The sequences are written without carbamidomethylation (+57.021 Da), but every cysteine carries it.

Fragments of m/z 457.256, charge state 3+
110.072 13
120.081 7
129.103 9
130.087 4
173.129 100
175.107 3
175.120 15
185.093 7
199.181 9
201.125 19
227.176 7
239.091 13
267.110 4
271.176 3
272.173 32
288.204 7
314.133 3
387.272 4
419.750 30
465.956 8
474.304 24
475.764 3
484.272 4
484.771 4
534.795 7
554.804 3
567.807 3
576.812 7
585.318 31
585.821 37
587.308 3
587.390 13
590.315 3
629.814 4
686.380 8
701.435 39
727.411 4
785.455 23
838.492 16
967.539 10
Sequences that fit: {"SLTTEHNLSVLR": "high, 99%"}
Mods: none
Molecular formula: C58H100N18O20
Theoretical neutral mass: 1368.7361 Da
Backbone bonds with an ion: 10 of 11
Source protein: Protein mono-ADP-ribosyltransferase PARP12 (PARP12, Q9H0J9)
Organism: Homo sapiens
Neutral mass: 1368.746 Da
Residues whose order the peaks leave open: S1-L2
Annotation:
| m/z | ion |
|---|---|
| 110.072 | imm(H) |
| 173.129 | a(2) |
| 175.120 | y(1) |
| 201.125 | b(2) |
| 267.110 | internal EH |
| 271.176 | y(2)-NH3 |
| 288.204 | y(2) |
| 387.272 | y(3) |
| 419.750 | y(7)^2 |
| 474.304 | y(4) |
| 484.272 | y(8)^2 |
| 484.771 | y(8)^2 iso1 |
| 534.795 | y(9)^2 |
| 576.812 | y(10)-NH3^2 |
| 585.318 | y(10)^2 |
| 585.821 | y(10)^2 iso1 |
| 587.390 | y(5) |
| 701.435 | y(6) |
| 838.492 | y(7) |
| 967.539 | y(8) |

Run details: Organism of origin: Homo sapiens. The data were collected using HCD fragmentation.